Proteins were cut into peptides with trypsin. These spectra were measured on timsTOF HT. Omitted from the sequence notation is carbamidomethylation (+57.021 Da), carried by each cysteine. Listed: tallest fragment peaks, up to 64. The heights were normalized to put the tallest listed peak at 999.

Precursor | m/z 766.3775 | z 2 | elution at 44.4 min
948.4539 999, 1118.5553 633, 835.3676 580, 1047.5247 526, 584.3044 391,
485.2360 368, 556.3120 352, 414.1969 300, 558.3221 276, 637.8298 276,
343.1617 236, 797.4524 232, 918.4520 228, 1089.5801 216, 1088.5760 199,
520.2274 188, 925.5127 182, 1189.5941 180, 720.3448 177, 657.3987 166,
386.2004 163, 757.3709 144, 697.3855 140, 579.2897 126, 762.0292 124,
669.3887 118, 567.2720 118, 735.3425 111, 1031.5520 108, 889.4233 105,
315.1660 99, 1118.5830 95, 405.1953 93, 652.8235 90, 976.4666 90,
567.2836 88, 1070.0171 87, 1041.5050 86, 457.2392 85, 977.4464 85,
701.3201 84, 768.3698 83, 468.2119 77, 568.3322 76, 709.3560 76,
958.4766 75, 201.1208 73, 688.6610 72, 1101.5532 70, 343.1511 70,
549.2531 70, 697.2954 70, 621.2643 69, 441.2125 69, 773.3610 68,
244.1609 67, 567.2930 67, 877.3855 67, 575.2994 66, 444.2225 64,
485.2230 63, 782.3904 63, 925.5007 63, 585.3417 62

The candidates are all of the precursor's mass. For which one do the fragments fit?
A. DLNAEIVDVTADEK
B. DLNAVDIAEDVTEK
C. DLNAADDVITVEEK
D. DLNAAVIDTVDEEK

The answer is D. b and y ions that find a matching peak: 4 for A, 5 for B, 7 for C and 13 for D.

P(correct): 0.99
Annotated peaks: [(201.1208, "a2"), (315.1660, "a3"), (343.1617, "b3"), (405.1953, "y3"), (414.1969, "b4"), (457.2392, "a5"), (468.2119, "b5-NH3"), (485.2360, "b5"), (520.2274, "y4"), (556.3120, "a6"), (567.2720, "b6-NH3"), (584.3044, "b6"), (669.3887, "a7"), (697.3855, "b7"), (720.3448, "y6"), (757.3709, "precursor-H2O 2+"), (835.3676, "y7"), (948.4539, "y8"), (1047.5247, "y9"), (1118.5553, "y10"), (1189.5941, "y11")]